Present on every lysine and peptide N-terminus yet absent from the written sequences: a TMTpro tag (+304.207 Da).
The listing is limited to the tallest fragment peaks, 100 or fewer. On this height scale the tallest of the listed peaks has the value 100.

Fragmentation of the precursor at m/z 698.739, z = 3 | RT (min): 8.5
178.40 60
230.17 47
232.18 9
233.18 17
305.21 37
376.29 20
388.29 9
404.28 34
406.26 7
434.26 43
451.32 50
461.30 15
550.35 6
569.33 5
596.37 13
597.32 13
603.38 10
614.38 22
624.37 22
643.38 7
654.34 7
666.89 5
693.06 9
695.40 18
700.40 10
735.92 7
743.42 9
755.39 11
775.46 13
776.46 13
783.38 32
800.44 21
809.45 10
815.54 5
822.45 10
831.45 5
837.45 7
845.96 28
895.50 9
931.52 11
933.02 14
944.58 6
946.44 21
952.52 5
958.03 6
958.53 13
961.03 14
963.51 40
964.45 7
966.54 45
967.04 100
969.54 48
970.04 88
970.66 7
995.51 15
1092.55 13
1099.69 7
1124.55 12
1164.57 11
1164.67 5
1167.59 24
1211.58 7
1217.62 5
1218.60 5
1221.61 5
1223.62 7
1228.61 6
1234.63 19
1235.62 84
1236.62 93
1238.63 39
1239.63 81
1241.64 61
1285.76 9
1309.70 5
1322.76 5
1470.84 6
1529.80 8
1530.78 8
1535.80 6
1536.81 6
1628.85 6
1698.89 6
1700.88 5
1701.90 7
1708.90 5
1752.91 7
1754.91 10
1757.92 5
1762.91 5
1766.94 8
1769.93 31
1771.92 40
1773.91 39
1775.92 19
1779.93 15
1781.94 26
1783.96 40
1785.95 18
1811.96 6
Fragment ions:
ion	m/z
y1	451.32
y3	970.66
y4	1099.69
y4²⁺	550.35
y6	1285.76
y6²⁺	643.38
y7²⁺	700.40
y8	1470.84
y8²⁺	735.92
y10²⁺	845.96
b1	404.28
b2	461.30
b3	624.37
b4	695.40
b5	809.45
b7	995.51
b8	1124.55
b9	1211.58
b10²⁺	822.45
y10-NH3²⁺	837.45
a1	376.29
a3	596.37
precursor-NH3³⁺	693.06
intact tag	305.21
Proposed sequence: VGYANGEESKK (secure)
PTMs: only the fixed ones | Explained intensity: 19% | Backbone bonds with an ion: 9 of 10 | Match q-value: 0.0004 | Protein's organism: Saccharomyces cerevisiae | Neutral mass: 2093.195 Da

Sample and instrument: The sample was obtained from Saccharomyces cerevisiae. The study profiles proteome and phosphoproteome changes during S-phase progression and mitotic arrest in budding yeast. Triplicate cultures were synchronized in G1 with alpha factor and released into fresh medium (harvested at 30 and 40 min, early and late S-phase) or into nocodazole (harvested at 90 min, mitotic arrest). Samples were multiplexed with TMT isobaric tags. Proteins were proteolysed with trypsin. For these spectra the fragmentation method was HCD.